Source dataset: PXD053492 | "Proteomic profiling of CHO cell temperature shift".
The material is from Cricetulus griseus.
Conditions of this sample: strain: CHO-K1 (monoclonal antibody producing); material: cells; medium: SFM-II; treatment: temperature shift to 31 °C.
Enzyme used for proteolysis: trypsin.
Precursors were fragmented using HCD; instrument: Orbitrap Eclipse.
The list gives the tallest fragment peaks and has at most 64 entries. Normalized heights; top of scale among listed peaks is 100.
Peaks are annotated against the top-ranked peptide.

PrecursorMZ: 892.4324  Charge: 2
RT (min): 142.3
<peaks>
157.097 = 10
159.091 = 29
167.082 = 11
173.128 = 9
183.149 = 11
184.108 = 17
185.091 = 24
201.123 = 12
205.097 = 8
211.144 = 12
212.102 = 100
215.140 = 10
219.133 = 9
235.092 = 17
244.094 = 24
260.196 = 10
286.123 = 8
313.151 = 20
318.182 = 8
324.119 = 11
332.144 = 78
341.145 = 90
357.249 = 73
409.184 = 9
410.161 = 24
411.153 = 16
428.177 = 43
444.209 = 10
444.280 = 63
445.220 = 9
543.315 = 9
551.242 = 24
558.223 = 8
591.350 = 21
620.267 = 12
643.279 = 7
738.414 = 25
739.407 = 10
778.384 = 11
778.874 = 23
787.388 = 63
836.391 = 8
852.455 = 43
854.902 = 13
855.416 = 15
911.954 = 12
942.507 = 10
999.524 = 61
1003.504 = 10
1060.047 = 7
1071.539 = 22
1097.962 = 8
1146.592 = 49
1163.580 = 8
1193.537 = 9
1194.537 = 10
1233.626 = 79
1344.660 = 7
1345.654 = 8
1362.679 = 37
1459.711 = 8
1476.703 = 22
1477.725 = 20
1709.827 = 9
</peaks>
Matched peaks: 260.196: y2 +LK, 357.249: y3 +P, 444.280: y4 +S, 591.350: y5 +F, 738.414: y6 +F, 852.455: y7 +N, 999.524: y8 +F, 1146.592: y9 +F, 1233.626: y10 +S, 1362.679: y11 +E, 1476.703: y12 +N, 787.388: y13^2+ +P, 551.242: b5, 1193.537: b10, 1344.660: y11-H2O, 1345.654: y11-NH3, 1459.711: y12-NH3, 778.384: y13-H2O^2+, 778.874: y13-NH3^2+, 620.267: b6-H2O, 157.097: internal SP-CO, 167.082: internal SP-H2O, 183.149: internal PL-CO, 184.108: internal PN-CO, 185.091: internal SP, 211.144: internal PL, 212.102: internal PN, 244.094: internal NE, 341.145: internal PNE, 409.184: internal FFN, 428.177: internal PNES, 1194.537: b10 isotope
Sequence: [Gln->pyro-Glu]-QVPNESFFNFFSPLK [0.99]
PTMs: cyclisation to pyroglutamate on the N-terminus
Formula: C87H118N18O23
Precursor error: -6.4 ppm
Intensity explained: 69%
Bonds covered: 12 of 14
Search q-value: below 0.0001
Residues the ladder does not order: Q1-V2, L14-K15